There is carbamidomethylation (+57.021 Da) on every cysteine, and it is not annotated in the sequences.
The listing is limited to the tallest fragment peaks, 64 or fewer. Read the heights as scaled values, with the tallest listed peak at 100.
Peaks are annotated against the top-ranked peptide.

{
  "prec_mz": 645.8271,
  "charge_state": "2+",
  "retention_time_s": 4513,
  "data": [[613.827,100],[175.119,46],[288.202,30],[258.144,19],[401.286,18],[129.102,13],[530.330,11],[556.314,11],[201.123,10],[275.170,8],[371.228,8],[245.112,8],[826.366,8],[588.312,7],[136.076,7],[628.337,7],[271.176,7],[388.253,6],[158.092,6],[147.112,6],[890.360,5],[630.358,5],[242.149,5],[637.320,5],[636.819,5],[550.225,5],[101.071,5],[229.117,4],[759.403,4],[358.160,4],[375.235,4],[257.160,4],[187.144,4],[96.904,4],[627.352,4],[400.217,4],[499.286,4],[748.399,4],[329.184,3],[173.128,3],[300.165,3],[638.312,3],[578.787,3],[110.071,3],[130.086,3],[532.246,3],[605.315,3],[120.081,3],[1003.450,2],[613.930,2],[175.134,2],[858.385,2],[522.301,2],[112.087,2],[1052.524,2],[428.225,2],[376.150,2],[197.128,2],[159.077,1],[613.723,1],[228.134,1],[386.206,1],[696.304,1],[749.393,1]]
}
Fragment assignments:
- y1, 175.119
- y2, 288.202
- y3, 401.286
- y6, 630.358
- y7, 759.403
- y10(2+), 588.312
- b2, 229.117
- b3, 376.150
- b8, 890.360
- b9, 1003.450
- y1-NH3, 158.092
- y2-NH3, 271.176
- y4-NH3, 499.286
- y5-NH3, 556.314
- b8-CH4SO, 826.366
- a2, 201.123
- prec-CH4SO(2+), 613.827
- prec-H2O(2+), 636.819
- imm. R-NH3, 112.087
- prec-H2O(2+) 13C, 637.320
Peptide: DLM(ox)REGGDIIR (0.99)
Modifications: oxidation on M3; Error: -0.1 ppm; Matched intensity: 60%; Bonds covered: 8 of 10; Neutral mass: 1289.640 Da; Residues whose order the peaks leave open: G6-D8

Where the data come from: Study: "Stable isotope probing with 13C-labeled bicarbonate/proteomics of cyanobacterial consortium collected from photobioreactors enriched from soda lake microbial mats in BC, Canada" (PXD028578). The peptides come from proteins digested with trypsin. Instrument: Q Exactive (fragmentation by HCD).